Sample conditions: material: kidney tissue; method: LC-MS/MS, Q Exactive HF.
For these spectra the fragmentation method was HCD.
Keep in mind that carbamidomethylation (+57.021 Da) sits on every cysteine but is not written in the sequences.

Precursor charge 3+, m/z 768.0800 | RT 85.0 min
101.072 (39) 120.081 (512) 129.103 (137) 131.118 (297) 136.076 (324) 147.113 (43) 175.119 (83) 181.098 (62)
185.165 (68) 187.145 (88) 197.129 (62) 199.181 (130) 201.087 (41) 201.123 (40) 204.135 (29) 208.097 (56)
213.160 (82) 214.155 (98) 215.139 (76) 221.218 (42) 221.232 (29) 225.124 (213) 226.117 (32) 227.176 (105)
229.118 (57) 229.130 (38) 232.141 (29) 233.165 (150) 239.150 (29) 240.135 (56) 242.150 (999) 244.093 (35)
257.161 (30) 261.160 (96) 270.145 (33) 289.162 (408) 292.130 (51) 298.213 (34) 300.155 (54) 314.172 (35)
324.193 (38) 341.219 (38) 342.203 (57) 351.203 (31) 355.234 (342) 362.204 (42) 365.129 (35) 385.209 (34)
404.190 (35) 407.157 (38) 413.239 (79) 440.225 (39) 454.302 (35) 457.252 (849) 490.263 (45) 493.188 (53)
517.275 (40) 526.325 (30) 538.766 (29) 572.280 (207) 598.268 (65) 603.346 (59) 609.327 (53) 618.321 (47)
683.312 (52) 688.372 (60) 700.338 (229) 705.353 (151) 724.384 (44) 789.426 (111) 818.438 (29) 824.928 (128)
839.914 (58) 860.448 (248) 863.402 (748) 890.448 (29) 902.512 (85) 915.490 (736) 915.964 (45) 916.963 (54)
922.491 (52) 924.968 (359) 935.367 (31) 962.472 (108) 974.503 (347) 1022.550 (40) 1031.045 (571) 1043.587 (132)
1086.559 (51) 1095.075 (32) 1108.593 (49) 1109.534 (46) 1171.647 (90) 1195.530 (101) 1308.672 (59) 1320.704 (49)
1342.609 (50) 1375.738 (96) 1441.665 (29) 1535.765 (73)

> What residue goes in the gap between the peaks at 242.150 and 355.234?
The residue mass of leucine or isoleucine (L/I) is 113.084, which matches the gap of 113.084.

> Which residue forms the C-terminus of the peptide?
Arginine, symbol R.

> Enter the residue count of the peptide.
The peptide has 20 residues.

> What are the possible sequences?
IQLVEALCGFQKPISTLDNR (99%)

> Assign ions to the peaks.
y1 (175.119), y2 (289.162), y3 (404.190), y4 (517.275), y5 (618.321), y6 (705.353), y7 (818.438), y8 (915.490), y9 (1043.587), y10 (1171.647), y12 (1375.738), y12^2+ (688.372), y13 (1535.765), y14^2+ (824.928), y15^2+ (860.448), y16^2+ (924.968), y17^2+ (974.503), y18^2+ (1031.045), y19^2+ (1095.075), b2 (242.150), b3 (355.234), b4 (454.302), y16-H2O^2+ (915.964), y19-NH3^2+ (1086.559), b2-NH3 (225.124), a2 (214.155), internal LV-CO (185.165), internal TL-CO (187.145), internal TL-H2O (197.129), internal EA (201.087), internal IS (201.123), internal LV (213.160), internal TL (215.139), internal VE (229.118), internal QK (257.161), internal VEA (300.155), internal EAL (314.172), internal LVE-H2O (324.193), internal QLV (341.219), internal LVE (342.203), internal CGF (365.129), internal LVEA (413.239), internal CGFQ (493.188), imm(Q) (101.072), imm(F) (120.081)

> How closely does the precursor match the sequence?
Referenced to the computed m/z of 768.0790, the error is +1.3 ppm.

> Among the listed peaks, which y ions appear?
y1, y2, y3, y4, y5, y6, y7, y8, y9, y10, y12, y13, y14, y15, y16, y17, y18 and y19.